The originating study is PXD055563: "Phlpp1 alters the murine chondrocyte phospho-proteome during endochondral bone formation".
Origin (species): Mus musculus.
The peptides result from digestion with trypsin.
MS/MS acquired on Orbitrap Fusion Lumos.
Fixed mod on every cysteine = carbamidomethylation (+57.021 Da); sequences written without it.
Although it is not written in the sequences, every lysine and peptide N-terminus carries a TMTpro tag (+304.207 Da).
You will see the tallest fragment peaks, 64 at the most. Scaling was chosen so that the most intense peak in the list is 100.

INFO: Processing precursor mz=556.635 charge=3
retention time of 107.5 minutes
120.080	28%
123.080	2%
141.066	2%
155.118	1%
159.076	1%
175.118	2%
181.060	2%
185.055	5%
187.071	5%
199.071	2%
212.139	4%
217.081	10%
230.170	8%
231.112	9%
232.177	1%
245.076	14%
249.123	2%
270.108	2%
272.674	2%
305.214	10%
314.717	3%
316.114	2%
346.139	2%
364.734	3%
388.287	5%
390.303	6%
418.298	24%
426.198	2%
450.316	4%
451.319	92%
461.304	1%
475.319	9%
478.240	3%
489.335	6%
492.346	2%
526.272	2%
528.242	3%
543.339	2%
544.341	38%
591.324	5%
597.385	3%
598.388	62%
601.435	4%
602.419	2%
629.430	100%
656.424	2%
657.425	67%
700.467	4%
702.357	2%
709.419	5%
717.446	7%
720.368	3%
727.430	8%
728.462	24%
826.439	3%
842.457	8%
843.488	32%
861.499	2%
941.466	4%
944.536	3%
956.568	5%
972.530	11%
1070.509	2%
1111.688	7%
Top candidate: LGS[+79.9663]LADEFK - high
Modifications: phosphorylation on S3; Elemental formula: C60[13C]14H121N12[15N]4O24P; Calculated monoisotopic mass: 1666.8828 Da; Explained intensity: 67%; Bonds covered: 6 of 8; Protein: X-ray repair cross-complementing protein 6 (Xrcc6, P23475); Position in protein: 516-524; Order not fixed by the main ion series: S3-A5
Explained peaks: 120.080 Imm-F, 159.076 AD-28 internal, 187.071 AD internal, 217.081 DE-28 internal, 245.076 DE internal, 305.214 tag ion, 316.114 ADE internal, 390.303 a1, 418.298 b1, 451.319 y1, 475.319 b2, 544.341 b3-98, 598.388 y2, 657.425 b4-98, 709.419 y3-18, 727.430 y3, 728.462 b5-98, 826.439 b5, 842.457 y4, 843.488 b6-98, 941.466 b6, 972.530 b7-98, 1070.509 b7